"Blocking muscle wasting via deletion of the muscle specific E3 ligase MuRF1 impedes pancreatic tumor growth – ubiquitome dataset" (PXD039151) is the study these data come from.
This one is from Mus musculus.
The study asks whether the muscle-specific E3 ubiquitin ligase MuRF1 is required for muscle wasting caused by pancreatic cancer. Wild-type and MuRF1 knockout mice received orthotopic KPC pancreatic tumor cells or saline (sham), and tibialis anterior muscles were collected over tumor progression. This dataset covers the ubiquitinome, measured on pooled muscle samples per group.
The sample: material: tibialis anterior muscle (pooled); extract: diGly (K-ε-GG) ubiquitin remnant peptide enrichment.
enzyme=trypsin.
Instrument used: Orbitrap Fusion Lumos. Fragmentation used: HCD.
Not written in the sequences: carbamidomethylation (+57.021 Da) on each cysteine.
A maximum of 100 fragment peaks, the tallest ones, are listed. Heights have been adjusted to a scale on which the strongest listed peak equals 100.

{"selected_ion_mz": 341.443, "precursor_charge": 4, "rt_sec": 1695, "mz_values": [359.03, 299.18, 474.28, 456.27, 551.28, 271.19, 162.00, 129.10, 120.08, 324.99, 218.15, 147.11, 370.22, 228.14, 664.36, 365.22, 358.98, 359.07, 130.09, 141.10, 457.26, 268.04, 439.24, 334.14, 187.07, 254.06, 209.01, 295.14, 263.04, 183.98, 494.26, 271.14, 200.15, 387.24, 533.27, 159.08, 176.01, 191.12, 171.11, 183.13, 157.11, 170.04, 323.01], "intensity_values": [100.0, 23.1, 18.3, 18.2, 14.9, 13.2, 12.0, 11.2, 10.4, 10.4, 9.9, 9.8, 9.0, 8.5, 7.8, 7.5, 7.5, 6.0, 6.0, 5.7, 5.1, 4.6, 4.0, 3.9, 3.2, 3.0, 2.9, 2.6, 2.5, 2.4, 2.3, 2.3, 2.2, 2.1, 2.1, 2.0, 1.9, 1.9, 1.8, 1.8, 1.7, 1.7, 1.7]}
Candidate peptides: {"RAAASK[+114.0429]LGEFAK": "99%"}
Share of listed intensity explained: 40%
Bond coverage: 9 of 11
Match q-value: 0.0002
Order not fixed by the main ion series: R1-A2, S5-K6
Peak labels: Imm-F 120.08 | y1-H2O+ 129.10 | y1-NH3+ 130.09 | y1+ 147.11 | a2+ 200.15 | y2+ 218.15 | b2+ 228.14 | a3+ 271.19 | b3+ 299.18 | internal GEF 334.14 | y3+ 365.22 | b4+ 370.22 | b5-H2O+ 439.24 | y4+ 494.26 | y5-H2O+ 533.27 | y5+ 551.28 | y6+ 664.36